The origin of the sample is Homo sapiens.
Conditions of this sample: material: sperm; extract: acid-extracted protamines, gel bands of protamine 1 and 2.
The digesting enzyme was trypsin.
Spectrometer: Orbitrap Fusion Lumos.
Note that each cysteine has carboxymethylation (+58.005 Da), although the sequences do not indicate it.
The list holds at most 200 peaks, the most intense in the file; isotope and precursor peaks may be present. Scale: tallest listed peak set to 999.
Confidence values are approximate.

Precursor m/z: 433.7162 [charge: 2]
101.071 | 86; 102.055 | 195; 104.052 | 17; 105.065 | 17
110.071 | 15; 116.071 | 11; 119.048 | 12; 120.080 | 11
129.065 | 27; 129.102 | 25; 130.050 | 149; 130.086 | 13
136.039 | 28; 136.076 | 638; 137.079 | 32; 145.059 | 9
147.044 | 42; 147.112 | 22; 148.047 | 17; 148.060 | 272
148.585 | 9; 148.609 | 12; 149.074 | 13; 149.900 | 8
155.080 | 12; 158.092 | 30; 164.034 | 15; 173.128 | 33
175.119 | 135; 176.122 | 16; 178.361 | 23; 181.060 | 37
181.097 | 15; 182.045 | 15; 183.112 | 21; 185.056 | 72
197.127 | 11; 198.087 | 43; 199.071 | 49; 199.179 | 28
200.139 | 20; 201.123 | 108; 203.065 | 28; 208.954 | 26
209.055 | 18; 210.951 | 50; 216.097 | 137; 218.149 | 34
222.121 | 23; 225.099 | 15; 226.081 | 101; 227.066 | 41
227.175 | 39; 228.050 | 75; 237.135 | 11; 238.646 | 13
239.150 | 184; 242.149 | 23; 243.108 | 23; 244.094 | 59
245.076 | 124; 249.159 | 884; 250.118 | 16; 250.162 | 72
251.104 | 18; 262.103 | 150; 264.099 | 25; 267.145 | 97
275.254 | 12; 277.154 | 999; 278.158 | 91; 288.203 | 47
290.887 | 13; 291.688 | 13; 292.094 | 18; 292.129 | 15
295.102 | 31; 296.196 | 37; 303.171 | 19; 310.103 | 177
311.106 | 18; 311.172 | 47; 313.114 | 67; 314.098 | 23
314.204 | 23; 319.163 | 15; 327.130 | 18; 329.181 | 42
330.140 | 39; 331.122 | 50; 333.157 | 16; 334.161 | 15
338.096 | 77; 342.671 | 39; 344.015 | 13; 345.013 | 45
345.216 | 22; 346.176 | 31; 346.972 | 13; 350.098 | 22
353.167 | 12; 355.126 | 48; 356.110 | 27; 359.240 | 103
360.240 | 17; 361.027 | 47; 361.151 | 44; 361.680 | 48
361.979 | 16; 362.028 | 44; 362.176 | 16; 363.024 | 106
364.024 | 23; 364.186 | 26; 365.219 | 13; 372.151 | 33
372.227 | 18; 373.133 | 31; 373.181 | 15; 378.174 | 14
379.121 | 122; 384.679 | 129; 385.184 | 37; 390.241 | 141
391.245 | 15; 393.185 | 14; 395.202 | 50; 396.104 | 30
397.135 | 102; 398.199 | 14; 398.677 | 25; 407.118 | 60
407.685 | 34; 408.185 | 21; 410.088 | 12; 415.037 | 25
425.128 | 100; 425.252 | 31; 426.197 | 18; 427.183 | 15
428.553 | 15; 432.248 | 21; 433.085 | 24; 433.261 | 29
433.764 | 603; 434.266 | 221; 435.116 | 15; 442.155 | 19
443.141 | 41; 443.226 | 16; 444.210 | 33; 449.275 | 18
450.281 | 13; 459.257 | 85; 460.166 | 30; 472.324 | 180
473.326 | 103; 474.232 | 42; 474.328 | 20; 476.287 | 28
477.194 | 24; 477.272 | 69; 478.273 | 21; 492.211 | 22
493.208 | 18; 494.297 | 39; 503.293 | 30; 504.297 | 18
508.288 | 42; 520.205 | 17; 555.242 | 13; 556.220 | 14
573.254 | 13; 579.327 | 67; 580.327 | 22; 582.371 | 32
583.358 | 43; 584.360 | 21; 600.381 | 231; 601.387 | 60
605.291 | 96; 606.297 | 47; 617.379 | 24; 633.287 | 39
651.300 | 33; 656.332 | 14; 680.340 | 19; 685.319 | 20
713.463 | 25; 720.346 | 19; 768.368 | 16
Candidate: YLLSQNE (85%)
Modified residues: none
Elemental formula: C38H59N9O14
Intensity explained: 43%
Cleavages seen: 5 of 6
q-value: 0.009
Protein match: Sperm axonemal maintenance protein CFAP97D1 (CFAP97D1, B2RV13)
Observed mass: 865.418 Da
Order taken from the database: Y1-L2
Interpreted peaks: 148.060 [y1], 262.103 [y2], 477.194 [y4], 277.154 [b2], 390.241 [b3], 477.272 [b4], 130.050 [y1-H2O], 244.094 [y2-H2O], 245.076 [y2-NH3], 372.151 [y3-H2O], 373.133 [y3-NH3], 460.166 [y4-NH3], 573.254 [y5-NH3], 372.227 [b3-H2O], 459.257 [b4-H2O], 249.159 [a2], 449.275 [a4], 173.128 [int(LS-CO)], 183.112 [int(LS-H2O)], 198.087 [int(SQ-H2O)], 199.179 [int(LL-CO)], 201.123 [int(LS)], 216.097 [int(SQ)], 227.175 [int(LL)], 243.108 [int(QN)], 311.172 [int(LSQ-H2O)], 329.181 [int(LSQ)], 330.140 [int(SQN)], 443.226 [int(LSQN)], 101.071 [imm(Q)], 102.055 [imm(E)], 136.076 [imm(Y)], 137.079 [imm(Y) isotope], 250.162 [a2 isotope], 278.158 [b2 isotope], 391.245 [b3 isotope], 478.273 [b4 isotope]